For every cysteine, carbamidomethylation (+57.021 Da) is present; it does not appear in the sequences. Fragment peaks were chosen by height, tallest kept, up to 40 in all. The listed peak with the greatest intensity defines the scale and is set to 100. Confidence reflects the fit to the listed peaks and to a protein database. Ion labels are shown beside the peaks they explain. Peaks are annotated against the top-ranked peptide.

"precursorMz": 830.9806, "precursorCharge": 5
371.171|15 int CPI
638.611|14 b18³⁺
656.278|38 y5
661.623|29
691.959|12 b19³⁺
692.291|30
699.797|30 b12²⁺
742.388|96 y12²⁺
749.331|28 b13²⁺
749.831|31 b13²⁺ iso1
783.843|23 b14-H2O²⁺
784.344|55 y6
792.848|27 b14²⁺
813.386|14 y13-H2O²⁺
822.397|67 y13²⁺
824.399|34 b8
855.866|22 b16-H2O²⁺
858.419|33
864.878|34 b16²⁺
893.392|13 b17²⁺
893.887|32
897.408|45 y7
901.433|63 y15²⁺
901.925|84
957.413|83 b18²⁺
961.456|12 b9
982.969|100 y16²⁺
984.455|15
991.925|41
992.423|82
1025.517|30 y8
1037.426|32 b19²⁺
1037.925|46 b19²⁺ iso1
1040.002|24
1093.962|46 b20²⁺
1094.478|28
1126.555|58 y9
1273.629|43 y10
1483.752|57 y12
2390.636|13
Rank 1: TGLGHRSDHYNCVSSGGQCLYSACPIFTKIQGTCYR, 99%
Error: +0.0 ppm | Explained intensity: 74% | Backbone bonds with an ion: 19 of 35 | Protein's organism: Homo sapiens | Order not shown by the fragments: T1-D8, Y10-C12, S15-G16, S22-A23, P25-I26, G32-R36

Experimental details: Derived from Homo sapiens. Fragmentation by HCD.